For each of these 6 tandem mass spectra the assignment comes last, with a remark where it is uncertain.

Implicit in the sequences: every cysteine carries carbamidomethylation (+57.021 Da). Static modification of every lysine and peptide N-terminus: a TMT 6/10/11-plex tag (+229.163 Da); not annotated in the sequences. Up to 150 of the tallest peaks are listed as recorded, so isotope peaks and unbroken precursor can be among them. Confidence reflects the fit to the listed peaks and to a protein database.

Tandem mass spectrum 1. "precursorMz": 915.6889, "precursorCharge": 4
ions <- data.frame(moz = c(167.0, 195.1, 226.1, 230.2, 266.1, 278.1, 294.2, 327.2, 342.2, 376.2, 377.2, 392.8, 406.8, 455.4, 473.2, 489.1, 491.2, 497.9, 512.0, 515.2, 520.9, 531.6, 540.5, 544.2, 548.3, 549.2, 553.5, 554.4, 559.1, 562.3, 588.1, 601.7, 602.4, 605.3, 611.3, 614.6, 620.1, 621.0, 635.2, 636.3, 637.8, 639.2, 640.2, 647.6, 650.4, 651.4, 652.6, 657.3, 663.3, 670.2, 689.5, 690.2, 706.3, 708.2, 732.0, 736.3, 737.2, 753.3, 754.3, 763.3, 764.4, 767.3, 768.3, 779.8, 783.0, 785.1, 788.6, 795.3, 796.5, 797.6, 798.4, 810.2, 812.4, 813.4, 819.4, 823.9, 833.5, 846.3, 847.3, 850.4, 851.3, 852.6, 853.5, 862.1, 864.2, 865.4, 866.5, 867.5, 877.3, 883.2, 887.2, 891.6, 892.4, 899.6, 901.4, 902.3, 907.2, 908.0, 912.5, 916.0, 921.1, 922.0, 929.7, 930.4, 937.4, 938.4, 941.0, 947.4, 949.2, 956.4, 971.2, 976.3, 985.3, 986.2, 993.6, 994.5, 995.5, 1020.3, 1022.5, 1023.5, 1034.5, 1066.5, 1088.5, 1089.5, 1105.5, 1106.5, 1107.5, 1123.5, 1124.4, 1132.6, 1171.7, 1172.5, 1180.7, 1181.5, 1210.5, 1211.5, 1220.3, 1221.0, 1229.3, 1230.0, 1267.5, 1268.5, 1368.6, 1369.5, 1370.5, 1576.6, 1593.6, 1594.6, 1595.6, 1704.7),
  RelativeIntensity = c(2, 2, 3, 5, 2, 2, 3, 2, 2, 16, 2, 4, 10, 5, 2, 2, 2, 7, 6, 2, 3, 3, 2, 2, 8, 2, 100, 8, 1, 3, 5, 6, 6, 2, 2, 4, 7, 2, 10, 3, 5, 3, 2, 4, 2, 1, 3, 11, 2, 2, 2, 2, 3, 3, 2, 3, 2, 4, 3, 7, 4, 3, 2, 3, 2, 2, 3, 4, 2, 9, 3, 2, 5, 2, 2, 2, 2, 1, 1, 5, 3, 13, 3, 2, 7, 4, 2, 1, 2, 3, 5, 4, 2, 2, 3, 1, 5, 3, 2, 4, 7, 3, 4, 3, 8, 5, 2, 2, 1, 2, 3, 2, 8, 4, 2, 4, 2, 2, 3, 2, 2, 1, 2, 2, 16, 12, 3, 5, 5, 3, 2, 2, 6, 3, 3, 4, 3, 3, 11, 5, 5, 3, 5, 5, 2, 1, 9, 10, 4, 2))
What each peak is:
- y1, 376.2
- y1 13C, 377.2
- b5++, 406.8
- b2, 515.2
- y3, 548.3
- y3 13C, 549.2
- b8-H3PO4++, 553.5
- y4, 635.2
- y4 13C, 636.3
- b10-H3PO4++, 650.4
- b16-H3PO4+++, 657.3
- y5, 706.3
- y6, 763.3
- y6 13C, 764.4
- b5-NH3, 795.3
- b5-NH3 13C, 796.5
- y15++, 797.6
- b5, 812.4
- b5 13C, 813.4
- y7, 850.4
- y7 13C, 851.3
- b14-H3PO4++ or y16-H2O++, 852.6
- y8, 937.4
- y8 13C, 938.4
- b7, 1022.5
- b7 13C, 1023.5
- b8-H3PO4, 1105.5
- b8-H3PO4 13C, 1106.5
- y10, 1123.5
- y10 13C, 1124.4
- y11, 1210.5
- y23++, 1229.3
- y12, 1267.5
- y12 13C, 1268.5
- y13, 1368.6
- y13 13C, 1369.5
- y15, 1593.6
- y15 13C, 1594.6
Ranked matches:
  ERPAEPLT[Phospho]PPPSYGHQPQTGSGESSGASGDK (prob. 99%)
Chemical formula: C147[13C]8H242N41[15N]2O57P; Mass error: -1.1 ppm

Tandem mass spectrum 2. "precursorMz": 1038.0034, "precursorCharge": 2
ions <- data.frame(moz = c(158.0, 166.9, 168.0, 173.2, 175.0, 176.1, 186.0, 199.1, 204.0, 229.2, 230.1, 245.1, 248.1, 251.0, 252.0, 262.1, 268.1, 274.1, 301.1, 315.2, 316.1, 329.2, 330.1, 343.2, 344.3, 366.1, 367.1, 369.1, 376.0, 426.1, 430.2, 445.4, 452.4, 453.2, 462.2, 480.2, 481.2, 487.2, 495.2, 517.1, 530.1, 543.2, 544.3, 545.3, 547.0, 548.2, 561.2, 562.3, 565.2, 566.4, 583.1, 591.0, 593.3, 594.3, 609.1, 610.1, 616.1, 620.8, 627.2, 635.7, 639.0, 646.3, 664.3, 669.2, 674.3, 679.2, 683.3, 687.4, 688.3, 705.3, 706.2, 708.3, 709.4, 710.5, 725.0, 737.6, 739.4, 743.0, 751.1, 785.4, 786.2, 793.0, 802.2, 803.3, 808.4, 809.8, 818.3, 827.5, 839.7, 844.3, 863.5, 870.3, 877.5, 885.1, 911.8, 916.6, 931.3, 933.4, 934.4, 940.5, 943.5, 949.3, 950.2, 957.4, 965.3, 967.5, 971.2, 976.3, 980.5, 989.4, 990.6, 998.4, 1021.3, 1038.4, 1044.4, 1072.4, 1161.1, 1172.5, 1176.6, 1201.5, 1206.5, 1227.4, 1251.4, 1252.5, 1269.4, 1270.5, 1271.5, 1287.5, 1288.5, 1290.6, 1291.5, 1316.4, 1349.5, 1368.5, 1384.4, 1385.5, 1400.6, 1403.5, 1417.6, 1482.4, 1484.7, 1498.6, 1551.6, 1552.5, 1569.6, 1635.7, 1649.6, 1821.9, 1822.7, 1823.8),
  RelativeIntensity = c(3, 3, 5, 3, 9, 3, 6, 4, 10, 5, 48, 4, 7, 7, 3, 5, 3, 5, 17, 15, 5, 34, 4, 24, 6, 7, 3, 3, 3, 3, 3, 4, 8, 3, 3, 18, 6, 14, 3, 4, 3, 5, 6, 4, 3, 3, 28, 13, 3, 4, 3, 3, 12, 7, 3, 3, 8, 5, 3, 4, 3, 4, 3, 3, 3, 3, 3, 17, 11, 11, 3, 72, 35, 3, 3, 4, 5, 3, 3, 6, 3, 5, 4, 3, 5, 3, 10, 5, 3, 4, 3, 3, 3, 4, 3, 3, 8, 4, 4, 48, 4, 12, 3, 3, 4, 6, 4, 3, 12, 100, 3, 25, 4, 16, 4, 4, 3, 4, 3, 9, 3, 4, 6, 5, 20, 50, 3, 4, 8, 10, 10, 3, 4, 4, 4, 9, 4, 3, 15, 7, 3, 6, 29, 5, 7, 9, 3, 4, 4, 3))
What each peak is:
- y1, 175.0
- y2-NH3, 245.1
- y2, 262.1
- a1, 315.2
- b1, 343.2
- b2-H2O, 462.2
- b2, 480.2
- b2 13C, 481.2
- y5-H2O, 543.2
- y5-NH3, 544.3
- y5, 561.2
- y5 13C, 562.3
- b3, 593.3
- y7-H3PO4, 687.4
- b4, 708.3
- b4 13C, 709.4
- y8-H3PO4, 802.2
- y15-H3PO4++, 818.3
- b6, 934.4
- precursor-H3PO4++, 989.4
- y11-H3PO4, 1172.5
- y12-H3PO4, 1269.4
- y11, 1270.5
- y11 13C, 1271.5
- b9, 1290.6
- b9 13C, 1291.5
- y12-H2O, 1349.5
Ranked matches:
  IHIDPEIQDGS[Phospho]PTTSR (prob. 98%)
Chemical formula: C82[13C]4H141N23[15N]O33P; Mass error: -0.6 ppm

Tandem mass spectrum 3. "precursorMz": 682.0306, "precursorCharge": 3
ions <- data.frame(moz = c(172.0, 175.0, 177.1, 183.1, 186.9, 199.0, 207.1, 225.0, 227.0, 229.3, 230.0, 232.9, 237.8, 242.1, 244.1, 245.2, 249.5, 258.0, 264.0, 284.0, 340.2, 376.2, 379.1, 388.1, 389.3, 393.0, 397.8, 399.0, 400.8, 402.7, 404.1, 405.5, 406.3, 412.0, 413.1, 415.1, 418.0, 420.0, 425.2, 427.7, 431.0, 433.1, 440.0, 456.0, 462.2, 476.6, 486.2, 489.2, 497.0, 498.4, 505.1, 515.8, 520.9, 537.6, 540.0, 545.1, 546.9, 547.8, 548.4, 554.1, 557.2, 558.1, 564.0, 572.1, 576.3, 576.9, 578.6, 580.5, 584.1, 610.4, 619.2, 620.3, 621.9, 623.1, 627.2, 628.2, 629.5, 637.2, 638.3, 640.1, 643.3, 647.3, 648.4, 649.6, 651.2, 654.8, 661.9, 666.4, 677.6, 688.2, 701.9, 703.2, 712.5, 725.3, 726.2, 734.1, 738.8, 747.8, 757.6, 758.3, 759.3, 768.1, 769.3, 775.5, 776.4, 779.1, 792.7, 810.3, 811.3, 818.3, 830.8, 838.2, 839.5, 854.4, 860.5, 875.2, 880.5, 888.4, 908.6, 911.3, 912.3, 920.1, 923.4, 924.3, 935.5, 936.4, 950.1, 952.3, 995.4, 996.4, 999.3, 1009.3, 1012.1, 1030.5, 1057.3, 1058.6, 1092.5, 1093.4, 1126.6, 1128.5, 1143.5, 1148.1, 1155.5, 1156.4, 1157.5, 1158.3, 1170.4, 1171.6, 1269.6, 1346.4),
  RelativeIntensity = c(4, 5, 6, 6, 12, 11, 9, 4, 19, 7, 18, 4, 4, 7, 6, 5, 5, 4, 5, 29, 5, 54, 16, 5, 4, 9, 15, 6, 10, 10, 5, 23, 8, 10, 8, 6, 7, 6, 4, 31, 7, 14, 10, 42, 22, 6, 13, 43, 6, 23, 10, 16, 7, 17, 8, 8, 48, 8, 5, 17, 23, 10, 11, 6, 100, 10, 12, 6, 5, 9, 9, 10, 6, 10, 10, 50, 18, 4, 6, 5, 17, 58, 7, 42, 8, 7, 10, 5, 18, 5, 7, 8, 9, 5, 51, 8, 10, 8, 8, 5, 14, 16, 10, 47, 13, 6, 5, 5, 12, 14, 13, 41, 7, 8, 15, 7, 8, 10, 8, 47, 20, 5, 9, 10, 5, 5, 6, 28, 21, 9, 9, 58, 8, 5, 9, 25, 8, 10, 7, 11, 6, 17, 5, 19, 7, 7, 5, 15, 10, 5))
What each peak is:
- y1, 376.2
- b7-H3PO4++, 456.0
- y2, 489.2
- b7++, 505.1
- y8++, 546.9
- y3, 576.3
- b8++, 578.6
- b4-H3PO4, 628.2
- y4, 647.3
- y4 13C, 648.4
- precursor-H3PO4+++, 649.6
- b5-H3PO4, 725.3
- b4, 726.2
- y5-NH3, 758.3
- y5, 775.5
- y5 13C, 776.4
- b6-H3PO4, 854.4
- y6, 888.4
- b7-H3PO4, 911.3
- b7-H3PO4 13C, 912.3
- a6, 924.3
- b6, 952.3
- b7, 1009.3
- y8, 1092.5
- b8, 1156.4
- b8 13C, 1157.5
- b9, 1269.6
Ranked matches:
  TIS[Phospho]DPEGFLQASLK (prob. 80%)
  T[Phospho]ISDPEGFLQASLK (prob. 20%)
The fragments leave the site open.

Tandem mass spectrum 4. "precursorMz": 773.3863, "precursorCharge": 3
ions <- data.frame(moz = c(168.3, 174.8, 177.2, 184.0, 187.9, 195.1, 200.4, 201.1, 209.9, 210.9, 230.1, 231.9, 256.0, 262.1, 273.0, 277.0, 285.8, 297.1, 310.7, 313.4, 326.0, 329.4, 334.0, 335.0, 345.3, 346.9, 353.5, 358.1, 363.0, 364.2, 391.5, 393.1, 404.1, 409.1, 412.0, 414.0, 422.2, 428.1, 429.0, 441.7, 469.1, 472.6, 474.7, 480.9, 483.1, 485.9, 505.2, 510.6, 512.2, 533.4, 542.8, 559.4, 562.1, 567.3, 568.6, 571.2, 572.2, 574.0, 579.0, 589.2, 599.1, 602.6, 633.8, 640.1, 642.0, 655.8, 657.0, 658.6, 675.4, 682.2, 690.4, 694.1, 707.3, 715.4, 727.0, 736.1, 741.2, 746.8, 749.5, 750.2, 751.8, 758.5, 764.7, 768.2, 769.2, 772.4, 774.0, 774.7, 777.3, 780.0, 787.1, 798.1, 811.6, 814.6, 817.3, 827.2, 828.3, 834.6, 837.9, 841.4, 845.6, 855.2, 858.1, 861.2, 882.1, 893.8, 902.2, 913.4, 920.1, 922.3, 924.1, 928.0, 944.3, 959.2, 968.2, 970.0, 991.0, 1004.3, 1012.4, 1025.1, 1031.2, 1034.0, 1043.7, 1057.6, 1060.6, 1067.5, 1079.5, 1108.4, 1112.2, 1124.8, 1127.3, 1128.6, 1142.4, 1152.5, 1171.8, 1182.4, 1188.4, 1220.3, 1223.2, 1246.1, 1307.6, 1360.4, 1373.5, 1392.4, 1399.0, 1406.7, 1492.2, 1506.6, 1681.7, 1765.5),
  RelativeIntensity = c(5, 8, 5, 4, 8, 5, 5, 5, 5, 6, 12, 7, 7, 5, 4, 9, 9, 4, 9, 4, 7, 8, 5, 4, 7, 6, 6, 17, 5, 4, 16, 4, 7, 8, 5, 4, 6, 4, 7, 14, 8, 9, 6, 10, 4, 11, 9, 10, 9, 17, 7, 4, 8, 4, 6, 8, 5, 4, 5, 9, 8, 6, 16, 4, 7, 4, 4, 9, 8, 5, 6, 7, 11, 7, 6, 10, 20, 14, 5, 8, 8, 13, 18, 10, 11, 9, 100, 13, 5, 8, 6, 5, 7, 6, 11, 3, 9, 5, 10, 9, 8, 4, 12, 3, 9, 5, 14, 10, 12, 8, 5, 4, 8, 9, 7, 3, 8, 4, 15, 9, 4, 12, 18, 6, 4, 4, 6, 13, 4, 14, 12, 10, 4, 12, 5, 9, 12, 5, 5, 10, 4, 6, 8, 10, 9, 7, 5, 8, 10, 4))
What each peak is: no ion series assigned
Ranked matches: unknown

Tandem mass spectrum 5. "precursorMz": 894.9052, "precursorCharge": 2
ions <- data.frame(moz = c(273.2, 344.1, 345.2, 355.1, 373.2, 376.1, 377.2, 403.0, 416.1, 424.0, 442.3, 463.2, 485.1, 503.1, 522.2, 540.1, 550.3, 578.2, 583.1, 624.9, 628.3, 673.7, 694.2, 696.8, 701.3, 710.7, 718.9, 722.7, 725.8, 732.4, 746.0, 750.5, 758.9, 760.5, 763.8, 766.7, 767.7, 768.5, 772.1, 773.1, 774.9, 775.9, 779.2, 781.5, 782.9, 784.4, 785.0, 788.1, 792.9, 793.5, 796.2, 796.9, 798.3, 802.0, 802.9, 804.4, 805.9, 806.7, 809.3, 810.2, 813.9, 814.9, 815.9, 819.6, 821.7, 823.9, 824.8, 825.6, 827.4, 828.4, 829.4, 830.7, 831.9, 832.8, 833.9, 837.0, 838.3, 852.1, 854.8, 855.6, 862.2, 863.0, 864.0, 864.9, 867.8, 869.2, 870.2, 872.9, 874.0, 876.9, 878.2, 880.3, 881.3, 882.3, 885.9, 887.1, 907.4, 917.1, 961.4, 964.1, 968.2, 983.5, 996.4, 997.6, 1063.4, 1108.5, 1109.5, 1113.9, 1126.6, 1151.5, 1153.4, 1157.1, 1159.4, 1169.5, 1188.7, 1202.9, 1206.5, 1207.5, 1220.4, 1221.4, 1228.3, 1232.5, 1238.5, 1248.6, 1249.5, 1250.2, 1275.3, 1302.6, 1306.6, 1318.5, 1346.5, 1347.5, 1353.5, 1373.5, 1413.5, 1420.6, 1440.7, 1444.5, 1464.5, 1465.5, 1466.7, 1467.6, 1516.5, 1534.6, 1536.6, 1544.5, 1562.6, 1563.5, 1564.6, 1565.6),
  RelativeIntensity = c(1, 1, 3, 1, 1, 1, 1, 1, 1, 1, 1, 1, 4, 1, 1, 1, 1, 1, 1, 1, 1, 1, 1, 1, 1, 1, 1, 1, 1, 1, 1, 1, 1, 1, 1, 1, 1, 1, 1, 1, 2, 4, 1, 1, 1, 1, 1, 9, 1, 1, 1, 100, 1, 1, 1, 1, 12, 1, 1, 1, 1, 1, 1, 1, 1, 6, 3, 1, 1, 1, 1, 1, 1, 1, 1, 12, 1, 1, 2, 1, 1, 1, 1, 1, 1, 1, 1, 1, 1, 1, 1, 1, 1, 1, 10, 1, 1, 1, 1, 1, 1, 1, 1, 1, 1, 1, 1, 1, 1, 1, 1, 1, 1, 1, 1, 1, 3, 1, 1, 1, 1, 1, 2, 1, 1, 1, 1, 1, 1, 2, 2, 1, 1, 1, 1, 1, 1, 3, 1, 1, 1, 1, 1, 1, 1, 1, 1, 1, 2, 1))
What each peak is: no ion series assigned
Ranked matches: no peptide assigned

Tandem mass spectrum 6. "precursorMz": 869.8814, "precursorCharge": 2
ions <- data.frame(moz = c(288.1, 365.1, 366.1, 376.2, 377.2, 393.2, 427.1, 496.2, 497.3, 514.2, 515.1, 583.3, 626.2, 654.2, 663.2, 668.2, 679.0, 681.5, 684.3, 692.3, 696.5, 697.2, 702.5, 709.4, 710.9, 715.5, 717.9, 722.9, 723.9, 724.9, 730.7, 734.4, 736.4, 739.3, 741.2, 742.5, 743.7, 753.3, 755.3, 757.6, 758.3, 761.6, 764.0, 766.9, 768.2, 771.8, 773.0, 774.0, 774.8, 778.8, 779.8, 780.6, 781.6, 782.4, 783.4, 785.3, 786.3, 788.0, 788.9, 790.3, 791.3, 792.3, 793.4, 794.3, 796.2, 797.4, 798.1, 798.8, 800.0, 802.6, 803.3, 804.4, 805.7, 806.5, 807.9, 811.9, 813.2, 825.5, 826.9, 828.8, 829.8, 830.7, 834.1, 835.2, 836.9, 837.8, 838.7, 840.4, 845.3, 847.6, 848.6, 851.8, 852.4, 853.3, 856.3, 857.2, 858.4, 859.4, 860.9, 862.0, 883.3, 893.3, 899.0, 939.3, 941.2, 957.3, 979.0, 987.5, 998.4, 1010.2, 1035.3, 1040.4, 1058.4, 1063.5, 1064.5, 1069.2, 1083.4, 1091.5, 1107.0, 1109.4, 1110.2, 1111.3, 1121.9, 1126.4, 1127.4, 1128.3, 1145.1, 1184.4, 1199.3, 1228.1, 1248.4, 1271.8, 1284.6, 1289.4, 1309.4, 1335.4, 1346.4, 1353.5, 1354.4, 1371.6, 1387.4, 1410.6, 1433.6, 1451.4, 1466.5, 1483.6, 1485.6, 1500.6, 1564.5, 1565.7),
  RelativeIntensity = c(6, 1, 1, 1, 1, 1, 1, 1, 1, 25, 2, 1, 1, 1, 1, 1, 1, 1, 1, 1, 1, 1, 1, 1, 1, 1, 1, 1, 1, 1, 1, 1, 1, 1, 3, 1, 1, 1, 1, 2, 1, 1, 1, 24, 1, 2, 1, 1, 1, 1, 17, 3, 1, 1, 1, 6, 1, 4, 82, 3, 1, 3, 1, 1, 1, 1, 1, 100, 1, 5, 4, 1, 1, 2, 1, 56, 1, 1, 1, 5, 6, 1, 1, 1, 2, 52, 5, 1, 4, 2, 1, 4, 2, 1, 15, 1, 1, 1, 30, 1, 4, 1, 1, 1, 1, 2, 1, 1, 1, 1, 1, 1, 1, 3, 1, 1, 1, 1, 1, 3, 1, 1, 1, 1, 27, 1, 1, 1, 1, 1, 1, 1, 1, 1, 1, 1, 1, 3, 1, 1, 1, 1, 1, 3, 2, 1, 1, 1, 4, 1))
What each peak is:
- y2, 288.1
- y4, 514.2
- y4 13C, 515.1
- b4, 741.2
- y7-H3PO4, 785.3
- y7-H3PO4 13C, 786.3
- b5, 856.3
- b5 13C, 857.2
- precursor-H2O++, 860.9
- y7, 883.3
- b8-H3PO4, 1127.4
- b8-H3PO4 13C, 1128.3
- b10-H3PO4, 1353.5
- b10-H3PO4 13C, 1354.4
- b10, 1451.4
- b11, 1564.5
- b11 13C, 1565.7
Ranked matches:
  YM[Oxidation]NSDTTS[Phospho]PELR (prob. 98%)
Chemical formula: C66[13C]4H113N17[15N]O29PS; Mass error: -0.1 ppm

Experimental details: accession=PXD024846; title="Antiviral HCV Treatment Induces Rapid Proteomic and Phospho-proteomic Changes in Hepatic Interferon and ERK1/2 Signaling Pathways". Biological source: Homo sapiens. Data were collected on Orbitrap Fusion. Fragments were measured at unit resolution, so match them within 0.5 m/z.